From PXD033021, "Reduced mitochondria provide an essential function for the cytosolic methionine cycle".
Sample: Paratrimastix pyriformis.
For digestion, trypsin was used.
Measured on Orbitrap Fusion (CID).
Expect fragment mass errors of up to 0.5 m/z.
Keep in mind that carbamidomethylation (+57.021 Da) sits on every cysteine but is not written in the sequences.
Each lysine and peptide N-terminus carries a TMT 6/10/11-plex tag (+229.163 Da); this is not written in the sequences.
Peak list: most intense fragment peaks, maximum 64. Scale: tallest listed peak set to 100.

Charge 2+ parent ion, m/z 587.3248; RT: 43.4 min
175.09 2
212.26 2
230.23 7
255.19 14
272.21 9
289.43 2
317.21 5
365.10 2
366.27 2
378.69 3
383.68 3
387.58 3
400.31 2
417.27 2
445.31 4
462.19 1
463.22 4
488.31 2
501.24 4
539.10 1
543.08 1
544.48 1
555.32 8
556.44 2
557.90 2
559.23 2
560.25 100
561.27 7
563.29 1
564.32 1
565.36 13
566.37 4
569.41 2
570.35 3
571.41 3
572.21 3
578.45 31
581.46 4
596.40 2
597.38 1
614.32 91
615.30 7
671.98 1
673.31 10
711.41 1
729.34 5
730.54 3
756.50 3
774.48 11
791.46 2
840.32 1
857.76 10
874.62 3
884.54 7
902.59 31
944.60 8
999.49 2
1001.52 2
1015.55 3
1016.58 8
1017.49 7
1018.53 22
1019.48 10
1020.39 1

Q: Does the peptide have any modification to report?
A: No modifications to list.

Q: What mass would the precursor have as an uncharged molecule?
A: A neutral mass of 1172.635 Da follows from (m/z − 1.00728) × 2.

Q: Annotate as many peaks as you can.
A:
ion	m/z
y2-NH3	255.19
y2	272.21
b1	317.21
y3	400.31
a2	417.27
b2	445.31
y4	501.24
b3	560.25
b3 isotope	561.27
parent-H2O++	578.45
y5	614.32
y5 isotope	615.30
b4	673.31
y6	729.34
b5-H2O	756.50
b5	774.48
y7	857.76
b6-H2O	884.54
b6	902.59
b7	999.49

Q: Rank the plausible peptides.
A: SQDITQPR
How sure: near certain, 99%

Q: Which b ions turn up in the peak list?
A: b1, b2, b3, b4, b5, b6 and b7.

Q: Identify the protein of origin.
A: Dynein intermediate chain 2 (PAPYR_5578, A0ABQ8UHD0), residues 142 to 149.